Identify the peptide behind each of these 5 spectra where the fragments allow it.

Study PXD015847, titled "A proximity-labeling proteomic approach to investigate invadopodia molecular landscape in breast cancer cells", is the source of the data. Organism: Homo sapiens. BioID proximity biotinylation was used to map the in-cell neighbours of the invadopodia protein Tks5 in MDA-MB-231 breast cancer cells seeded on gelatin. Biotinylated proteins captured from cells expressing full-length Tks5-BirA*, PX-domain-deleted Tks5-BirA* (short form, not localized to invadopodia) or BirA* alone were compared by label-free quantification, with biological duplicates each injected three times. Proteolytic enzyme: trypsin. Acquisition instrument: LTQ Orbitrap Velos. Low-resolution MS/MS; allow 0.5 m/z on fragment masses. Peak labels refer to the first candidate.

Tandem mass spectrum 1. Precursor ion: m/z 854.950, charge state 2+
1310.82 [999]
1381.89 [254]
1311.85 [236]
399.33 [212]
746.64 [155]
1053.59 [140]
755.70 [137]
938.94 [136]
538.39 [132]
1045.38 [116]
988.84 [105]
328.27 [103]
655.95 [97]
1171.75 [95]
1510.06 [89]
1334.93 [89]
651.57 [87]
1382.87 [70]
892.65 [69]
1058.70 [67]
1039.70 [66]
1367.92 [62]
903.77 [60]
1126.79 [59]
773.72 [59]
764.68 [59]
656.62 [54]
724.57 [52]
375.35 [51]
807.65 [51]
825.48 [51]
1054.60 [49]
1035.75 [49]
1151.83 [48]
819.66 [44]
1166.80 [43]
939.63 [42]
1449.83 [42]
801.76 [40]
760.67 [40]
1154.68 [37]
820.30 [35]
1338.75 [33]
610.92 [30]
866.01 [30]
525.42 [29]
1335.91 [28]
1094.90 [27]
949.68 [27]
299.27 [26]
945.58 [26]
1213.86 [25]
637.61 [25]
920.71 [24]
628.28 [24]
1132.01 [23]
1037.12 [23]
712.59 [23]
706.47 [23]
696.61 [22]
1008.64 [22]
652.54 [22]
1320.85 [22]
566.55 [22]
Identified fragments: [(375.35, "y3"), (538.39, "y4"), (651.57, "y5"), (764.68, "y6"), (892.65, "y7"), (1039.70, "y8"), (1126.79, "y9"), (1213.86, "y10"), (1310.82, "y11"), (655.95, "y11^2+"), (1381.89, "y12"), (1510.06, "y13"), (755.70, "y13^2+"), (328.27, "b3"), (399.33, "b4"), (945.58, "b9"), (1058.70, "b10"), (1171.75, "b11"), (1334.93, "b12"), (1449.83, "b13"), (1154.68, "b11-NH3"), (746.64, "y6-H2O or y13-H2O^2+"), (1311.85, "y11 iso1"), (1335.91, "b12 iso1"), (1382.87, "y12 iso1")]
Proposed peptide: [Carbamidomethyl]-AAQAPSSFQLLYDLK
Match probability: 0.65
Precursor neutral mass: 1707.885 Da

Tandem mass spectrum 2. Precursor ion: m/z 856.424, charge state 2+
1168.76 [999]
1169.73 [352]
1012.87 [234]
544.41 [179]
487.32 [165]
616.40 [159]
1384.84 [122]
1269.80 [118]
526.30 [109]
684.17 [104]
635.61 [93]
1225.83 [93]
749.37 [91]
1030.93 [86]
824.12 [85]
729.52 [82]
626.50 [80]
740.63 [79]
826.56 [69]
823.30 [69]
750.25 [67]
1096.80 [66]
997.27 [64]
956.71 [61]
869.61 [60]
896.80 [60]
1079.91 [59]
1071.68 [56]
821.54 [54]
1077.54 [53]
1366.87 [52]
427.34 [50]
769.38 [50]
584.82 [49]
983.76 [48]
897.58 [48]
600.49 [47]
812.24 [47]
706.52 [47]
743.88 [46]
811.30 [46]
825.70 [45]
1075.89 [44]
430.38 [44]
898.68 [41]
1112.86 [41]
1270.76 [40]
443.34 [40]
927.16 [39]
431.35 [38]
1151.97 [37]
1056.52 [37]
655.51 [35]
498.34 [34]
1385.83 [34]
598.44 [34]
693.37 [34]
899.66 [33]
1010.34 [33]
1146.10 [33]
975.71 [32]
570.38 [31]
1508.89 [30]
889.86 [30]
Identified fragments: [(430.38, "y4"), (487.32, "y5"), (616.40, "y6"), (729.52, "y7"), (1030.93, "y10"), (1384.84, "y13"), (749.37, "y14^2+"), (983.76, "b9"), (1096.80, "b10"), (1225.83, "b11"), (1508.89, "b14"), (598.44, "y6-H2O"), (1366.87, "y13-H2O"), (684.17, "y13-H2O^2+"), (769.38, "a7"), (1385.83, "y13 iso1")]
Proposed peptide: VDIE[Carbamidomethyl]APDVSLEGPEGK
Match probability: 0.50
Runners-up: [Carbamidomethyl]-VDIEAPDVSLEGPEGK [0.15]; VDIEAPD[Carbamidomethyl]VSLEGPEGK [0.10]
The peaks do not settle the modification site.
Precursor neutral mass: 1710.833 Da

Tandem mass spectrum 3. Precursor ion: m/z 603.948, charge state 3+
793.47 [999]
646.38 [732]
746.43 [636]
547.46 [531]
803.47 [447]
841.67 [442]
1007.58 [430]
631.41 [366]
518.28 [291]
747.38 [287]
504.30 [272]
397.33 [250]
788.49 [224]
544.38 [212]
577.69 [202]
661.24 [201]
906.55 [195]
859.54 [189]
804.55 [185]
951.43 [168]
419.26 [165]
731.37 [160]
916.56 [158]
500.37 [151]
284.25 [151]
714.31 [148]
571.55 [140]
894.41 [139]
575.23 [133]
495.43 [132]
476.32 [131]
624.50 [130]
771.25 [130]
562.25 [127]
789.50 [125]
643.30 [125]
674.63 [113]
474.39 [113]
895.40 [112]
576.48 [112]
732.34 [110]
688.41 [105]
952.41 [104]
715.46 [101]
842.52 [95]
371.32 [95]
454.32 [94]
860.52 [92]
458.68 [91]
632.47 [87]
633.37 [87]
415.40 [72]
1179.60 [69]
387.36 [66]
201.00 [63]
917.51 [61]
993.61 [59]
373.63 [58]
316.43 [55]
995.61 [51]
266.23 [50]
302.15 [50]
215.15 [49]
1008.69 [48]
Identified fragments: [(284.25, "y2"), (371.32, "y3"), (518.28, "y4"), (631.41, "y5"), (316.43, "y5^2+"), (746.43, "y6"), (859.54, "y7"), (841.67, "y13^2+"), (788.49, "b6"), (951.43, "b7"), (476.32, "b7^2+"), (1179.60, "b9"), (266.23, "y2-H2O"), (624.50, "y10-H2O^2+"), (646.38, "b10^2+ or a5"), (632.47, "y5 iso1"), (747.38, "y6 iso1"), (789.50, "b6 iso1"), (860.52, "y7 iso1"), (952.41, "b7 iso1")]
Proposed peptide: KD[Carbamidomethyl]DEENYLDLFSHK
Match probability: 0.25
Runners-up: KDDE[Carbamidomethyl]ENYLDLFSHK [0.20]; KDD[Carbamidomethyl]EENYLDLFSHK [0.20]
The peaks do not settle the modification site.
Precursor neutral mass: 1808.822 Da

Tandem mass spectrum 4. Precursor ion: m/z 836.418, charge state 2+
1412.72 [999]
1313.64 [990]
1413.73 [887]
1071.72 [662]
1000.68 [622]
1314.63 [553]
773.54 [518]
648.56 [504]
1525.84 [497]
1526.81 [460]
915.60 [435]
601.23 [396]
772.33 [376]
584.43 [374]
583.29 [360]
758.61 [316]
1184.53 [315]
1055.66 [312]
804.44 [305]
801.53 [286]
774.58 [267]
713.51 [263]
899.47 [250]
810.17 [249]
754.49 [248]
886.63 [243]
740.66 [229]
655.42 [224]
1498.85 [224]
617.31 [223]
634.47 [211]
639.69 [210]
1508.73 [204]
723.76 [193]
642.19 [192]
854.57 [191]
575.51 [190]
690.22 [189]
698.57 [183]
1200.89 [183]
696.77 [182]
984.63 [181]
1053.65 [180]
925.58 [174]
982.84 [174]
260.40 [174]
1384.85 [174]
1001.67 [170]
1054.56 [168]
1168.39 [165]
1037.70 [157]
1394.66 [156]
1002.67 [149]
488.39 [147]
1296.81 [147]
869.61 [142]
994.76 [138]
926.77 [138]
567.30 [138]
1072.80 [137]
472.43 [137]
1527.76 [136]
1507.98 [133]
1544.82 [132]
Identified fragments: [(260.40, "y2"), (488.39, "y4"), (617.31, "y5"), (773.54, "y6"), (886.63, "y7"), (1000.68, "y8"), (1071.72, "y9"), (758.61, "y13^2+"), (601.23, "b5"), (899.47, "b8"), (1055.66, "b9"), (1184.53, "b10"), (1313.64, "b11"), (1412.72, "b12"), (1525.84, "b13"), (869.61, "y7-NH3"), (1053.65, "y9-H2O"), (1296.81, "y11-H2O"), (1498.85, "y13-NH3"), (583.29, "b5-H2O"), (655.42, "b6-NH3"), (1394.66, "b12-H2O"), (1508.73, "b13-NH3"), (774.58, "y6 iso1"), (1001.67, "y8 iso1"), (1072.80, "y9 iso1"), (1314.63, "b11 iso1"), (1413.73, "b12 iso1"), (1526.81, "b13 iso1")]
Proposed peptide: [Formyl]-QSNNEANLREEVLK
Match probability: 0.80
Runners-up: QS[Formyl]NNEANLREEVLK [0.10]
The peaks do not settle the modification site.
Precursor neutral mass: 1670.821 Da

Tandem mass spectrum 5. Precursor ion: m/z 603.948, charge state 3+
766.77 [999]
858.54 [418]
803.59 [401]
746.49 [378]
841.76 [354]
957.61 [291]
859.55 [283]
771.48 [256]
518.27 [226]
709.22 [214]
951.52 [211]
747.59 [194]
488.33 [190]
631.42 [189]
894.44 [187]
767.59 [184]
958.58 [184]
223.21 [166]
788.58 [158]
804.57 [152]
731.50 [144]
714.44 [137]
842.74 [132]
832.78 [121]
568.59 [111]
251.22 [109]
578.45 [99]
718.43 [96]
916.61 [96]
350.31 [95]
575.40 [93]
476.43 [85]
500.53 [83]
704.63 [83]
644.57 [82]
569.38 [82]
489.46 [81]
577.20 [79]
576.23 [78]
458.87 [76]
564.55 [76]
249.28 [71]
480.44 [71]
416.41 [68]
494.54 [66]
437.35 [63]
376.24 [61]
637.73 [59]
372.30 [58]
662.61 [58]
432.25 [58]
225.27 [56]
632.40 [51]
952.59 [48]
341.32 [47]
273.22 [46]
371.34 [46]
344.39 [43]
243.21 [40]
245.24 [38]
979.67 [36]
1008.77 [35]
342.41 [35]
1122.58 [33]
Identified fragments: [(371.34, "y3"), (518.27, "y4"), (631.42, "y5"), (746.49, "y6"), (841.76, "y13^2+"), (488.33, "b4"), (951.52, "b7"), (476.43, "b7^2+"), (341.32, "b3-H2O"), (832.78, "b13^2+ or y13-H2O^2+"), (489.46, "b4 iso1"), (632.40, "y5 iso1"), (747.59, "y6 iso1"), (952.59, "b7 iso1")]
Proposed peptide: KDDEE[Carbamidomethyl]NYLDLFSHK
Match probability: 0.30
Runners-up: KDDE[Carbamidomethyl]ENYLDLFSHK [0.15]; KD[Carbamidomethyl]DEENYLDLFSHK [0.10]; KDDEENYLD[Carbamidomethyl]LFSHK [0.10]
The peaks do not settle the modification site.
Precursor neutral mass: 1808.822 Da